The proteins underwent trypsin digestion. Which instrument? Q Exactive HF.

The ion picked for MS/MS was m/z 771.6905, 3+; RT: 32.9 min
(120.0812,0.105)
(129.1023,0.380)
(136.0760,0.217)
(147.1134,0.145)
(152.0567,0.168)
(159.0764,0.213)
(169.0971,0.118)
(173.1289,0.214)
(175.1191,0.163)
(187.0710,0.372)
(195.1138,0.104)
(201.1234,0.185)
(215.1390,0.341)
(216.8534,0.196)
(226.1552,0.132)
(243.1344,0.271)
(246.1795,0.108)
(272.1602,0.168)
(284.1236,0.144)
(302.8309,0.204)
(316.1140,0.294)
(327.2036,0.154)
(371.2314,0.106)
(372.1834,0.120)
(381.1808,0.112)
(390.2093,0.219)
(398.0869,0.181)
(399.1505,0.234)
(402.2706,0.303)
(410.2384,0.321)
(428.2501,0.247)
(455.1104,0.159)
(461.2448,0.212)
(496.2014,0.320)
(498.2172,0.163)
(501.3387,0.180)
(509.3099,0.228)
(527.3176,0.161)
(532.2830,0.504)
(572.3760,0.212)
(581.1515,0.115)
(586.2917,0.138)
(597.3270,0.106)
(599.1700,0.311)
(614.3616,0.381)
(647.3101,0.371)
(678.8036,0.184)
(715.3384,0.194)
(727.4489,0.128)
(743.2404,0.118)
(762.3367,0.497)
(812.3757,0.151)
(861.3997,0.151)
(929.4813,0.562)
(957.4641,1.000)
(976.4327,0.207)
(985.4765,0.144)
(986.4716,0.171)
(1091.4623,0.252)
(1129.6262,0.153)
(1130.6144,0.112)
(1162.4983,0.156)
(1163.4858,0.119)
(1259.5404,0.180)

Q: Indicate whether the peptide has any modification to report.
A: No, none.

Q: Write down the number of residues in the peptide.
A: It has 23 residues.

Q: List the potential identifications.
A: IEEATRGAEPPADDVDDAAGASR (99%)

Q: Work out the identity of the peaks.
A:
| m/z | ion |
|---|---|
| 957.46 | b(9) |
| 532.28 | y(6) |
| 762.34 | y(8) |
| 647.31 | y(7) |
| 215.14 | a(2) |
| 496.20 | int. PPADD |
| 243.13 | b(2) |
| 1091.46 | y(11) |
| 399.15 | int. PADD |
| 390.21 | y(4) |
| 461.24 | y(5) |
| 976.43 | y(10) |
| 678.80 | y(14)²⁺ |
| 1259.54 | y(13) |
| 498.22 | int. PADDV |
| 175.12 | y(1) |
| 1162.50 | y(12) |
| 861.40 | y(9) |
| 284.12 | int. PAD |

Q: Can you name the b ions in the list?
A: b2 and b9.

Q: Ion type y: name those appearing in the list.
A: y1, y4, y5, y6, y7, y8, y9, y10, y11, y12, y13 and y14.

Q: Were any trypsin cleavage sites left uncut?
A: Missed after R6; count 1.

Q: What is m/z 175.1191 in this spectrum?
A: That's y(1) at m/z 175.1191, in other words the last residue (R), charge 1+.